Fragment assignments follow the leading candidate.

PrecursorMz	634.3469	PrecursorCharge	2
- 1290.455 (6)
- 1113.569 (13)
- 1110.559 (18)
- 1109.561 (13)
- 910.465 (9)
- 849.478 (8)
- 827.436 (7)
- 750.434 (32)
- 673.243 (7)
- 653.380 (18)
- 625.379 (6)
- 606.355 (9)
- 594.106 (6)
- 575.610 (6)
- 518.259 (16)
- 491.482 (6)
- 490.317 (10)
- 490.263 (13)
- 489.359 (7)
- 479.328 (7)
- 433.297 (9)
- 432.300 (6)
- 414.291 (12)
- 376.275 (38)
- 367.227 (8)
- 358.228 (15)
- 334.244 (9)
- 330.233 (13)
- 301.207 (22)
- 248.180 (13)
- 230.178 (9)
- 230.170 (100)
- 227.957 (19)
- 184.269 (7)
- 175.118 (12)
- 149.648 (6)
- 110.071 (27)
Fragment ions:
| m/z | ion |
|---|---|
| 376.275 | y1 |
| 433.297 | y2 |
| 490.317 | y3 |
| 653.380 | y4 |
| 750.434 | y5 |
| 910.465 | y6 |
| 358.228 | b1 |
| 518.259 | b2 |
| 330.233 | a1 |
| 490.263 | a2 |
| 230.170 | cleaved tag |
Plausible peptides:
- [TMT6plex]-QC[Carbamidomethyl]PYGGK[TMT6plex] (firm)
Theoretical neutral mass: 1266.6796 Da
Explained intensity: 50%
Species: Drosophila melanogaster
Observed mass: 1266.679 Da
Order taken from the database: none

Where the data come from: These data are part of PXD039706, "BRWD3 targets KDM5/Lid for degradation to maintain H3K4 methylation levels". The specimen is from Drosophila melanogaster. The sample: material: embryos; time: 18-24 h after egg laying; extract: anti-HA immunoprecipitation; mixed conditions: BRWD3-HA IP and Oregon-R control IP, 3 replicates each. Digested with trypsin. Tandem mass spectra were obtained on Orbitrap Fusion by means of HCD fragmentation.